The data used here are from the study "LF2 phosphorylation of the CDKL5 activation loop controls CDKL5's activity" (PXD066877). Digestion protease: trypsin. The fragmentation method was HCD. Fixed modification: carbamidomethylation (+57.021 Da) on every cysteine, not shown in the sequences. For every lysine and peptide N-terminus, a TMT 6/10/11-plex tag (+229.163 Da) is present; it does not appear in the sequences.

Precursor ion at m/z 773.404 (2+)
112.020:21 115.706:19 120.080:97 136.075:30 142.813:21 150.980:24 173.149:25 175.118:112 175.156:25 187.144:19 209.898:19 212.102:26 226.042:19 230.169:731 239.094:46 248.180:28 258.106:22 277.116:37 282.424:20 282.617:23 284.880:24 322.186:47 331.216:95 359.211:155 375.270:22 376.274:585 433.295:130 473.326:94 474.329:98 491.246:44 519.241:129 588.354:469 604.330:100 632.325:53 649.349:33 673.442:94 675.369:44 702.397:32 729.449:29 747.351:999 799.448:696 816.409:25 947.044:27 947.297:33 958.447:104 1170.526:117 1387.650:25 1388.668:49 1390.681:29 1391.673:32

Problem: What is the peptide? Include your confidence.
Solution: ECLDPNPDK [very strong]

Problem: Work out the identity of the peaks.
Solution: 747.351 [b4]; 230.169 [cleaved tag]; 799.448 [y5]; 376.274 [y1]; 588.354 [y3]; 359.211 [b1]; 519.241 [b2]; 1170.526 [b8]; 958.447 [b6]; 604.330 [a3]; 331.216 [a1]; 632.325 [b3]; 491.246 [a2]; 702.397 [y4]; 212.102 [internal PN]